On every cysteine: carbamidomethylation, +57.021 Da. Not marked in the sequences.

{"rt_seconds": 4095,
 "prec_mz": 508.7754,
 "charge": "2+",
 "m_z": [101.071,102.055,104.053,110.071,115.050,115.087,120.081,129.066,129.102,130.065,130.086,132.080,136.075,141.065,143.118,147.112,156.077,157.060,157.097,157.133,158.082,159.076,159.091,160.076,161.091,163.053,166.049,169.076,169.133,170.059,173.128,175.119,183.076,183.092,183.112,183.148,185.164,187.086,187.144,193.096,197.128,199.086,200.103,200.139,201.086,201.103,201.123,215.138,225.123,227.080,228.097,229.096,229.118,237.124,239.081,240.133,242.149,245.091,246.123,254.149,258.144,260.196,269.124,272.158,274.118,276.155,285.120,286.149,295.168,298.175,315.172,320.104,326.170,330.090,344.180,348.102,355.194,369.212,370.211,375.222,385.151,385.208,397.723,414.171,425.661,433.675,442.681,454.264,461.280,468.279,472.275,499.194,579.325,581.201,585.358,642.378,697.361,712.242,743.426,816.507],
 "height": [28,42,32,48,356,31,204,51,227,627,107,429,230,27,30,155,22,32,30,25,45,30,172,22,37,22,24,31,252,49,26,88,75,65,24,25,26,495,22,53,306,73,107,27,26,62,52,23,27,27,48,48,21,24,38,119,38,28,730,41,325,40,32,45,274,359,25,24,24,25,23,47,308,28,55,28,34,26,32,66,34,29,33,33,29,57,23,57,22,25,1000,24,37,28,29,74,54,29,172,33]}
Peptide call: SWTGIPVEK - 0.99
Modified residues: none
Elemental formula: C47H73N11O14
Calculated mass: 1015.5338 Da
Precursor mass error: +2.4 ppm
Bond coverage: 7 of 8
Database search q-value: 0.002
Source protein: Chaperone protein ClpC1, chloroplastic (CLPC1, Q9FI56)
Neutral mass: 1015.536 Da
Cleavage: one end was not made by the enzyme
Residues whose order the peaks leave open: S1-W2
Fragment assignments:
y4: 472.28
a2: 246.12
y2: 276.16
y2-H2O: 258.14
PVE internal: 326.17
b2: 274.12
y1-H2O: 129.10
y7: 743.43
imm W: 159.09
y1: 147.11
y1-NH3: 130.09
y6: 642.38
y3: 375.22
y4-H2O: 454.26
TGI internal: 272.16
imm E: 102.06
TGI-H2O internal: 254.15
b4-H2O: 414.17
y5: 585.36
TGIP internal: 369.21

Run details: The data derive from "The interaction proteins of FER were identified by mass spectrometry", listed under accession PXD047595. Organism of origin: Arabidopsis thaliana. enzyme=trypsin. Instrument and fragmentation method: Q Exactive Plus, HCD.